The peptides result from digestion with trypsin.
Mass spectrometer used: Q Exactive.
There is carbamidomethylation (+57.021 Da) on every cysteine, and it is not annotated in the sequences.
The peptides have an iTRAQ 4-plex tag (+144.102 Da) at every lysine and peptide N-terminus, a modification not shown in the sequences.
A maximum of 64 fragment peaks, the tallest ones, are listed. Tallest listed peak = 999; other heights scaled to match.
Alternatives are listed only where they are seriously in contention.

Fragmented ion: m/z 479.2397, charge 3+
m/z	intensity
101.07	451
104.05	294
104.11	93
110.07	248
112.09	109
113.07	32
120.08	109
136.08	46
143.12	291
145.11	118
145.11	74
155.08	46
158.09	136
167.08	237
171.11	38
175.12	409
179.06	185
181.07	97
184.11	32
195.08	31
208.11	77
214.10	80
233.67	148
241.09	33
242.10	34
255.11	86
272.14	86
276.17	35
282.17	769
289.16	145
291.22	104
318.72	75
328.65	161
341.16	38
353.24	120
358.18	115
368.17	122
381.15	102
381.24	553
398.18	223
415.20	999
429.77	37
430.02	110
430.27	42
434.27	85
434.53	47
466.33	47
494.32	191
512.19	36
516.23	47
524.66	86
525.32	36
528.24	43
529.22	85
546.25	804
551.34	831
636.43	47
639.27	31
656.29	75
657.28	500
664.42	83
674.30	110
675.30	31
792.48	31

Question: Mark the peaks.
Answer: y_1 +R at 175.12; y_2 +N at 289.16; y_9(2+) at 528.24; b_1 +H at 282.17; b_2 +V at 381.24; b_3 +I at 494.32; b_4 +G at 551.34; b_4(2+) at 276.17; b_5 +L at 664.42; b_6 +Q at 792.48; y_1-17 at 158.09; y_2-17 at 272.14; y_3-98 at 358.18; y_4-98 at 415.20; y_4-98(2+) at 208.11; y_5-98 at 546.25; y_6-98 at 674.30; a_2 at 353.24; a_3 at 466.33; a_5 at 636.43; IG-28 internal at 143.12; IG internal at 171.11; immonium Q at 101.07; immonium M at 104.05; immonium H at 110.07; immonium R-17 at 112.09; whole tag at 145.11

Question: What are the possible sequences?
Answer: HVIGLQMGS(ph)NR
Certainty: high, 99%
Alternative assignments: nothing close

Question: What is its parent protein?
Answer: Transgelin (Tagln, P37804), residues 173 to 183.

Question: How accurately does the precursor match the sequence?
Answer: We calculate m/z 479.2381, so the error is +3.3 ppm.

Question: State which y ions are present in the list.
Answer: y1, y2 and y9.

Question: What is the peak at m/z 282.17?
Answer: Assignment for m/z 282.17: b_1, i.e. the first residue (H), charge 1+.